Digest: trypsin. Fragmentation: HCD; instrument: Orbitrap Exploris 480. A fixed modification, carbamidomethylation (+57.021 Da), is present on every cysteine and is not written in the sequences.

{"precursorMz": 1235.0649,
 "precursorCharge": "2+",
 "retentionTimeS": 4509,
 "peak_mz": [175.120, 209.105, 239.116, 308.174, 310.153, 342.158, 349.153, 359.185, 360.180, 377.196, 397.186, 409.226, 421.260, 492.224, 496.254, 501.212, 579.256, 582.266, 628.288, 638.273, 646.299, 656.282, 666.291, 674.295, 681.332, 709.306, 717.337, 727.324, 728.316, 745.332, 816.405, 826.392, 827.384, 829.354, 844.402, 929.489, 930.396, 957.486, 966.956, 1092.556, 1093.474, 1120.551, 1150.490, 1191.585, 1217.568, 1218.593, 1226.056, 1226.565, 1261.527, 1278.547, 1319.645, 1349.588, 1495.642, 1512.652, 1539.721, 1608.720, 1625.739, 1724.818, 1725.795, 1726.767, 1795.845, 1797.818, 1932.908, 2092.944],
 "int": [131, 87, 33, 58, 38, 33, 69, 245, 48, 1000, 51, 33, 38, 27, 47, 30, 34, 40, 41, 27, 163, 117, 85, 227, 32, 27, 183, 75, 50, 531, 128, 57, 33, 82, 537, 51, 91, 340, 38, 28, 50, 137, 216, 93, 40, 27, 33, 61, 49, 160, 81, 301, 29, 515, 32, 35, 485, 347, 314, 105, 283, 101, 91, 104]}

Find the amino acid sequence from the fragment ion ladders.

The 2+ precursor at m/z 1235.0649 corresponds to a neutral mass of 2468.115 Da.

y ions, from the C-terminus, starting at water plus a proton (19.018):
y1 175.120: +156.102 = R
y(n) 377.196: +202.076 = perhaps A + M, or D + S, or T + T (order unknown)
y(n) 492.224: +115.028 = D
y(n) 579.256: +87.032 = S
y(n) 666.291: +87.035 = S
y(n) 829.354: +163.063 = Y
y(n) 930.396: +101.042 = T
y(n) 1093.474: +163.078 = Y
y(n) 1150.490: +57.016 = G
y(n) 1278.547: +128.057 = Q
y(n) 1349.588: +71.041 = A
y(n) 1512.652: +163.064 = Y
y(n) 1625.739: +113.087 = L/I
y(n) 1724.818: +99.079 = V
y(n) 1795.845: +71.027 = A
y(n) 1932.908: +137.063 = H
What is left from the last y ion to MH+: 536.21 = an unresolved gap

In the b series, reading runs from the N-terminus and begins at a proton (1.007):
b(n) 349.153: +348.146 = an unresolved gap
b(n) 674.295: +325.142 = an unresolved gap
b(n) 745.332: +71.037 = A
b(n) 844.402: +99.070 = V
b(n) 957.486: +113.084 = L/I
b(n) 1120.551: +163.065 = Y
b(n) 1191.585: +71.034 = A
b(n) 1319.645: +128.060 = Q
b(n) 2092.944: +773.299 = an unresolved gap
Step from the final b ion to the whole peptide (MH+ - H2O): 358.17 = an unresolved gap

b 349.153 plus y 1932.908 differs from the neutral mass plus two protons by 188.07 = perhaps G + M, or S + T (order unknown)

The steps fix [gap 348.146][gap 188.07]HAVLYAQGYTYSSD[gap 202.076]R, where a mass stands for residues that they leave open. L stands for leucine or isoleucine, which have the same mass.

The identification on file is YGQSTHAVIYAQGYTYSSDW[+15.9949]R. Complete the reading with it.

348.146 Da is YGQ, whose residues add up to 348.143.
188.07 Da is ST, whose residues add up to 188.080.
202.076 Da is W[+15.9949], whose residues add up to 202.074.
Whole peptide: calculated 2468.103 Da, measured 2468.115.

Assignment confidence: very likely
Peak assignments:
* 175.120 = y1 +R
* 377.196 = y2 +W[+15.9949]
* 492.224 = y3 +D
* 579.256 = y4 +S
* 666.291 = y5 +S
* 829.354 = y6 +Y
* 930.396 = y7 +T
* 1093.474 = y8 +Y
* 1150.490 = y9 +G
* 1278.547 = y10 +Q
* 1349.588 = y11 +A
* 1512.652 = y12 +Y
* 1625.739 = y13 +I
* 1724.818 = y14 +V
* 1795.845 = y15 +A
* 1932.908 = y16 +H
* 966.956 = y16^2
* 349.153 = b3 +YGQ
* 674.295 = b6 +STH
* 745.332 = b7 +A
* 844.402 = b8 +V
* 957.486 = b9 +I
* 1120.551 = b10 +Y
* 1191.585 = b11 +A
* 1319.645 = b12 +Q
* 2092.944 = b19
* 359.185 = y2-H2O
* 1261.527 = y10-NH3
* 1608.720 = y13-NH3
* 656.282 = b6-H2O
* 727.324 = b7-H2O
* 826.392 = b8-H2O
* 646.299 = a6
* 717.337 = a7
* 816.405 = a8
* 929.489 = a9
* 1092.556 = a10
* 1226.056 = precursor-H2O^2
* 1226.565 = precursor-NH3^2
* 209.105 = int. HA
* 239.116 = int. TH
* 308.174 = int. HAV
* 310.153 = int. THA
* 397.186 = int. STHA
* 409.226 = int. THAV
* 421.260 = int. HAVI